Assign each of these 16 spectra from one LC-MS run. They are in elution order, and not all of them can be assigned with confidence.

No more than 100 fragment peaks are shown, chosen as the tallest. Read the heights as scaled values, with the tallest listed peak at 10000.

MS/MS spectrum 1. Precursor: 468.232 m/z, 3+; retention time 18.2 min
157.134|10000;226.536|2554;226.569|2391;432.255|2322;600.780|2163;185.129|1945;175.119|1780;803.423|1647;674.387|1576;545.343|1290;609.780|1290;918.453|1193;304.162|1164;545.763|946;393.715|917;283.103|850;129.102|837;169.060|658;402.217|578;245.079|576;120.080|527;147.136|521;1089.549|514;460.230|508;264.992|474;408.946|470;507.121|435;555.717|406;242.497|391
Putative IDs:
1. AIEGNDEEIKER (prob. 99%)
Theoretical neutral mass: 1401.6736 Da; Protein match: Phosphoglucomutase (SAMN02745226_01092, A0A1M7SMK2); Residues: 27-38; Neutral mass: 1401.674 Da
Marked peaks: y1 +R (175.119) | y2 +E (304.162) | y3 +K (432.255) | y4 +I (545.343) | y5 +E (674.387) | y6 +E (803.423) | y6^2+ (402.217) | y7 +D (918.453) | y10^2+ +EGN (609.780) | b2 +AI (185.129) | y10-H2O^2+ (600.780) | a2 (157.134) | int. DE (245.079)

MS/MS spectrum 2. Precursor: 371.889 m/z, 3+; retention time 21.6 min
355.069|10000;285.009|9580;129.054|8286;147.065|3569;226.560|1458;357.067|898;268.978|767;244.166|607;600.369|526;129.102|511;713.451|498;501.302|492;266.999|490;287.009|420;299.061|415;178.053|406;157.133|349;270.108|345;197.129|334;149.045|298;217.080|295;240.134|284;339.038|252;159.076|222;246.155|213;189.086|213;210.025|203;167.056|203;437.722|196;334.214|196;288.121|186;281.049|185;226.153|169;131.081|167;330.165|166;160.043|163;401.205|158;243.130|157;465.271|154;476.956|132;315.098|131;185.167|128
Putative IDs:
1. IASELVEKPK (prob. 90%)
Theoretical neutral mass: 1112.6441 Da; Protein match: Succinyl-diaminopimelate desuccinylase (SAMN02745226_01024, A0A1M7SL52); Residues: 134-143; Neutral mass: 1112.645 Da
Marked peaks: y2 +PK (244.166) | y4 +EK (501.302) | y5 +V (600.369) | y6 +L (713.451) | y8^2+ +SE (465.271) | b4 (401.205) | y1-H2O (129.102) | y2-H2O (226.153) | a2 (157.133)

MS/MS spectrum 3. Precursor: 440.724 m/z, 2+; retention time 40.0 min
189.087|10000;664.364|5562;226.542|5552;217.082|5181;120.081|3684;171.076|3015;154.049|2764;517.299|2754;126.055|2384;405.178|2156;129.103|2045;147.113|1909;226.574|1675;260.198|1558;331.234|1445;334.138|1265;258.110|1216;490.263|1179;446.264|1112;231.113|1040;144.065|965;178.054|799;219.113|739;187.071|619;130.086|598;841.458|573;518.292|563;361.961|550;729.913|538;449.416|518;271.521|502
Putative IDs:
1. SEFADALK (prob. 99%)
Theoretical neutral mass: 879.4338 Da; Protein match: Uncharacterized protein (SAMN02745226_00382, A0A1M7S047); Residues: 133-140; Neutral mass: 879.433 Da
Marked peaks: y1 +K (147.113) | y2 +L (260.198) | y3 +A (331.234) | y4 +D (446.264) | y5 +A (517.299) | y6 +F (664.364) | b2 +SE (217.082) | y1-H2O (129.103) | y1-NH3 (130.086) | a2 (189.087) | int. AD (187.071) | int. FA (219.113) | int. ADA (258.110) | int. FAD (334.138) | int. FADA (405.178) | imm. F (120.081)

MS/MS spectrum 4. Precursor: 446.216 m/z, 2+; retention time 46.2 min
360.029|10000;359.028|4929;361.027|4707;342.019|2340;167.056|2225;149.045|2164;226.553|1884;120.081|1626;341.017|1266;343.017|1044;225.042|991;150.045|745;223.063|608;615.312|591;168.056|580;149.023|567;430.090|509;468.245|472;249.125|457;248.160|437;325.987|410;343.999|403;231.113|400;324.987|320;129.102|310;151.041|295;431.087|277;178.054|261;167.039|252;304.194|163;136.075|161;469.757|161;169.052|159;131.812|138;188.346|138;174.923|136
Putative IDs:
1. EFFGYTK (prob. 90%)
Theoretical neutral mass: 890.4174 Da; Protein match: Aldose 1-epimerase (SAMN02745226_01249, A0A1M7SUL8); Residues: 10-16; Neutral mass: 890.417 Da
Marked peaks: y2 +TK (248.160) | y4 +GY (468.245) | y5 +F (615.312) | y1-H2O (129.102) | a2 (249.125) | imm. F (120.081) | imm. Y (136.075)

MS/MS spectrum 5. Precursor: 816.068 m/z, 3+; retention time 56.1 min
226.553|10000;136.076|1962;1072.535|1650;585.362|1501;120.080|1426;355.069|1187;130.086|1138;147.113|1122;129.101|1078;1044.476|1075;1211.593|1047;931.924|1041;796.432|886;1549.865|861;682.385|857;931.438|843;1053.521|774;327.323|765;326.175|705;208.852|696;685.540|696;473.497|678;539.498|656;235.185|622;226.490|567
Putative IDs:
1. VSRPEINFEYSADTHDPEVLK (prob. 90%)
Theoretical neutral mass: 2445.1812 Da; Protein match: Uncharacterized conserved protein, DUF1015 family (SAMN02745226_00796, A0A1M7SDN8); Residues: 46-66; Neutral mass: 2445.182 Da
Marked peaks: y1 +K (147.113) | y5 (585.362) | y9 (1053.521) | y11 +SA (1211.593) | b6 (682.385) | b7 +N (796.432) | b9 +FE (1072.535) | b18^2+ (1044.476) | y1-H2O (129.101) | y1-NH3 (130.086) | imm. F (120.080) | imm. Y (136.076)

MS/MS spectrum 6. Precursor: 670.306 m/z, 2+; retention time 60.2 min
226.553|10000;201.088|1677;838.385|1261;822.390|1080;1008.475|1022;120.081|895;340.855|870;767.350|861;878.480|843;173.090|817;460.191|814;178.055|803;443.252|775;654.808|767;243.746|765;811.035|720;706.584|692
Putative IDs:
1. AEMGLAMNEM[Oxidation]VK (prob. 55%)
2. AEMGLAM[Oxidation]NEMVK (prob. 30%)
Protein match: Urocanate hydratase (hutU, A0A1M7T6I4); Residues: 412-423; Neutral mass: 1338.597 Da
Marked peaks (first sequence): y6 (767.350) | y7 +A (838.385) | y9 +GL (1008.475) | b2 +AE (201.088) | a2 (173.090)

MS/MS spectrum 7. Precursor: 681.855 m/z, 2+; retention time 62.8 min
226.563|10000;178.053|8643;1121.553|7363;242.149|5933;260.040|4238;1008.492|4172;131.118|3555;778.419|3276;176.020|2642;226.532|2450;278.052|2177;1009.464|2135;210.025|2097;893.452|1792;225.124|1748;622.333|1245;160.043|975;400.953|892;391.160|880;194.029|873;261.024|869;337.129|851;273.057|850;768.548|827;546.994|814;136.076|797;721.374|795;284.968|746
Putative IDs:
1. IQIDDGVNGYLR (prob. 90%)
Theoretical neutral mass: 1361.6939 Da; Protein match: Trehalose synthase (ADP-glucose) (SAMN02745226_00050, A0A1M7RRU2); Residues: 342-353; Neutral mass: 1361.695 Da
Marked peaks: y5 (622.333) | y7 +GV (778.419) | y8 +D (893.452) | y9 +D (1008.492) | y10 +I (1121.553) | b2 +IQ (242.149) | b2-NH3 (225.124) | imm. Y (136.076)

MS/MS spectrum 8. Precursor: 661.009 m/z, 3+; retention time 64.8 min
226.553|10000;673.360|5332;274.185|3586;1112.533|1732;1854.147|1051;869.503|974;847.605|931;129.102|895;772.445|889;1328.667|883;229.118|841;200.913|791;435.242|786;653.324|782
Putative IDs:
1. LDVSTHPFTNPVGLNDVR (prob. 90%)
Theoretical neutral mass: 1980.0065 Da; Protein match: Metal-dependent carboxypeptidase (SAMN02745226_00632, A0A1M7S860); Residues: 220-237; Neutral mass: 1980.005 Da
Marked peaks: y2 +VR (274.185) | y6 (673.360) | y7 +V (772.445) | y8^2+ +P (435.242) | b2 +LD (229.118) | b6 (653.324) | b10 (1112.533)

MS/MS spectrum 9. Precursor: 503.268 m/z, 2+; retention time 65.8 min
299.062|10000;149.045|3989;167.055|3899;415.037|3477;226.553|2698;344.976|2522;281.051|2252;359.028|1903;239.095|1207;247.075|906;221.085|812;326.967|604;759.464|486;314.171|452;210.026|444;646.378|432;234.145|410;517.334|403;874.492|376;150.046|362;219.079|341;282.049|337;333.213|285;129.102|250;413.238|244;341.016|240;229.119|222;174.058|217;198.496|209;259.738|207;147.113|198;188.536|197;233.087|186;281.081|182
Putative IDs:
1. MDIEALVSK (prob. 90%)
Theoretical neutral mass: 1004.5212 Da; Protein match: Beta-glucosidase (SAMN02745226_00449, A0A1M7S474); Residues: 1-9; Neutral mass: 1004.521 Da
Marked peaks: y1 +K (147.113) | y2 +S (234.145) | y3 +V (333.213) | y5 +AL (517.334) | y6 +E (646.378) | y7 +I (759.464) | y8 +D (874.492) | b2 +MD (247.075) | y1-H2O (129.102) | a2 (219.079)

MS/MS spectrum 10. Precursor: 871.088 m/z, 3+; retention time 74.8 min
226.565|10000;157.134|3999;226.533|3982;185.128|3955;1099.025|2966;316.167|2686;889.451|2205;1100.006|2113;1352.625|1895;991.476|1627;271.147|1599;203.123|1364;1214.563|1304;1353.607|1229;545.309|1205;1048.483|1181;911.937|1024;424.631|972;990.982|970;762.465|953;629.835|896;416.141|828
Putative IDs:
1. AIMVTDTGGLGDKSFNDGTWAGIER (prob. 90%)
Theoretical neutral mass: 2610.2384 Da; Protein match: Nucleoside-binding protein (SAMN02745226_00224, A0A1M7RVM2); Residues: 22-46; Neutral mass: 2610.242 Da
Marked peaks: y5 (545.309) | y8 +GTW (889.451) | y12 (1352.625) | y17^2+ (911.937) | y19^2+ +TG (990.982) | y20^2+ +D (1048.483) | y21^2+ +T (1099.025) | b2 +AI (185.128) | b3 +M (316.167) | a2 (157.134) | y19^2+ isotope (991.476)

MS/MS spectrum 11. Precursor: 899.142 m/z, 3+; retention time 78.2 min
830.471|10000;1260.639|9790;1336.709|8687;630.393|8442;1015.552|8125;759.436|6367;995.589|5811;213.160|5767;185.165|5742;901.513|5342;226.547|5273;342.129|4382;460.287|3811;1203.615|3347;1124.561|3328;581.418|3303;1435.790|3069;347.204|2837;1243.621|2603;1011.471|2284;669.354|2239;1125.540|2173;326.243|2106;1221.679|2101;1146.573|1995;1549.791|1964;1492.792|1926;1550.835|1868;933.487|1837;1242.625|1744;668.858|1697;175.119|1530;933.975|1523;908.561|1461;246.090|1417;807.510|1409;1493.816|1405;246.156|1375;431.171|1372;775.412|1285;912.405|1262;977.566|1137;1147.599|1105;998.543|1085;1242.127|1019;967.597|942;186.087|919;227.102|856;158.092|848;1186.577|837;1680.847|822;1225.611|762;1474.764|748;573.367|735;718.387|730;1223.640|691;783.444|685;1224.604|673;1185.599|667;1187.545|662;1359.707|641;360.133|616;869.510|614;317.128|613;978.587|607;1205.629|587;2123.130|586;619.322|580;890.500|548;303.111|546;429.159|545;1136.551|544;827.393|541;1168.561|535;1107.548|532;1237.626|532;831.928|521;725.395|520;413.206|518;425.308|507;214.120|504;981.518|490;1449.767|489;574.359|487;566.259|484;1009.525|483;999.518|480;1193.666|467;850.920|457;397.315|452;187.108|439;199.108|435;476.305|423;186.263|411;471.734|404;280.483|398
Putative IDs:
1. VLLVRPETSPEDVGGMNAAEGILTAR (prob. 99%)
Theoretical neutral mass: 2694.4011 Da; Protein match: Pyruvate, phosphate dikinase (SAMN02745226_00613, A0A1M7S7Q3); Residues: 429-454; Neutral mass: 2694.404 Da
Marked peaks: y1 +R (175.119) | y2 +A (246.156) | y3 +T (347.204) | y4 +L (460.287) | y5 +I (573.367) | y6 +G (630.393) | y7 +E (759.436) | y8 +A (830.471) | y9 +A (901.513) | y10 +N (1015.552) | y12 +GM (1203.615) | y13 +G (1260.639) | y14 +V (1359.707) | y17^2+ +PED (850.920) | y23^2+ (1185.599) | y24^2+ +L (1242.127) | b2 +VL (213.160) | b3 +L (326.243) | b4 +V (425.308) | b5 +R (581.418) | b7 +PE (807.510) | b8 +T (908.561) | b9 +S (995.589) | b11 +PE (1221.679) | b12 +D (1336.709) | b12^2+ (668.858) | b13 +V (1435.790) | b13^2+ (718.387) | b14 +G (1492.792) | b15^2+ +G (775.412) | b16 +M (1680.847) | b18^2+ +NA (933.487) | y1-NH3 (158.092) | y12-NH3 (1186.577) | y13-H2O (1242.625) | y13-NH3 (1243.621) | b9-H2O (977.566) | b16-H2O^2+ (831.928) | a2 (185.165) | a4 (397.315) | a9 (967.597) | int. NA (186.087) | int. PE-CO (199.108) | int. VGG (214.120) | int. PE (227.102) | int. MN (246.090) | int. GMN (303.111) | int. MNA (317.128) | int. PED (342.129) | int. GGMN (360.133) | int. SPED (429.159) | b12^2+ isotope (669.354)

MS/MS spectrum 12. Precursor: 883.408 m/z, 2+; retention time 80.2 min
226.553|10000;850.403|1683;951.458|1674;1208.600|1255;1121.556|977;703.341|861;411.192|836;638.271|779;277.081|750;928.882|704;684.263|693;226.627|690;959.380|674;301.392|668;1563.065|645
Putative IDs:
1. [Gln->pyro-Glu]-QAVEM[Oxidation]SGLTFNGIEDR (prob. 90%)
Theoretical neutral mass: 1764.7989 Da; Protein match: 3-oxoacyl-[acyl-carrier-protein] synthase 2 (SAMN02745226_00606, A0A1M7S6Z7); Residues: 82-97; Neutral mass: 1764.801 Da
Marked peaks: y6 (703.341) | y7 +F (850.403) | y8 +T (951.458) | y10 +GL (1121.556) | y11 +S (1208.600) | b4 (411.192) | b7-H2O (684.263)

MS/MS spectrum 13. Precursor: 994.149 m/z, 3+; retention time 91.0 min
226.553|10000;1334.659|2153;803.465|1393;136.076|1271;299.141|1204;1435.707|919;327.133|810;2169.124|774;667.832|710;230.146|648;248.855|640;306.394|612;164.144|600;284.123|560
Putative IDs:
1. YYFTKEPYPDAAVTPDGDFPLVFAEK (prob. 60%)
2. something else (prob. 40%)
Neutral mass: 2979.425 Da
Marked peaks: y7 (803.465) | y12 (1334.659) | y12^2+ (667.832) | y13 +T (1435.707) | b2 +YY (327.133) | a2 (299.141) | int. PDA (284.123) | imm. Y (136.076)

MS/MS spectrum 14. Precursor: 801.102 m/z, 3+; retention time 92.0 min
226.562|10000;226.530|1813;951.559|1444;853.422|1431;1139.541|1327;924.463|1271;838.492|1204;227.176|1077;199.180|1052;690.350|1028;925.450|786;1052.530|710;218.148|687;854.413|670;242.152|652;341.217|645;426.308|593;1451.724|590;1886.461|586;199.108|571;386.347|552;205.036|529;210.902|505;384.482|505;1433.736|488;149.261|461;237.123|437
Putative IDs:
1. LLAGVQAGQLPTISQAYANWTAK (prob. 90%)
Theoretical neutral mass: 2400.2801 Da; Protein match: Carbohydrate ABC transporter substrate-binding protein, CUT1 family (SAMN02745226_01350, A0A1M7SYG6); Residues: 67-89; Neutral mass: 2400.284 Da
Marked peaks: y2 +AK (218.148) | y6 (690.350) | y7 +Y (853.422) | y8 +A (924.463) | y9 +Q (1052.530) | y10 +S (1139.541) | b2 +LL (227.176) | b9 (838.492) | b10 +L (951.559) | a2 (199.180) | int. LAG (242.152) | int. LAGV (341.217)

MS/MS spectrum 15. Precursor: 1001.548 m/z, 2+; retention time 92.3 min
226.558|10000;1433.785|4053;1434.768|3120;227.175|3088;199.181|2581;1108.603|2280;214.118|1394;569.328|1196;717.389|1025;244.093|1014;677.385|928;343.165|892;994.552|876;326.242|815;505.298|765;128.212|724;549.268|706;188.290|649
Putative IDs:
1. IIVNEPDINGFLTATVSAK (prob. 90%)
Theoretical neutral mass: 2001.0783 Da; Protein match: Carbohydrate ABC transporter substrate-binding protein, CUT1 family (SAMN02745226_00441, A0A1M7S4G9); Residues: 53-71; Neutral mass: 2001.081 Da
Marked peaks: y5 (505.298) | y7 +TA (677.385) | y10 +GFL (994.552) | y11 +N (1108.603) | y14 +PDI (1433.785) | y14^2+ (717.389) | b2 +II (227.175) | b3 +V (326.242) | b5 +NE (569.328) | a2 (199.181) | int. VN (214.118) | int. NE (244.093)

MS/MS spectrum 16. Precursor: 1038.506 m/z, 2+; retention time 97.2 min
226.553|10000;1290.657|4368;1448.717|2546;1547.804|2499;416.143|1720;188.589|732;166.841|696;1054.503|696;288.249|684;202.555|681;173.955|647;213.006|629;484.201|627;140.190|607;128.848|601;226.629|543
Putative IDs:
1. DGNEIVSAPVWFEAESGIR (prob. 60%)
2. something else (prob. 40%)
Neutral mass: 2074.997 Da
Marked peaks: y11 (1290.657) | y13 +SA (1448.717) | y14 +V (1547.804) | b4 (416.143)

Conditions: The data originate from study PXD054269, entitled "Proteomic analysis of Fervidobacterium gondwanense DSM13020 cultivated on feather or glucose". Material from Fervidobacterium gondwanense DSM 13020 was analysed. Recorded for this sample: strain: DSM 13020; genome: CP126501. The protein sample was treated with trypsin for digestion. Instrument = Orbitrap Exploris 480.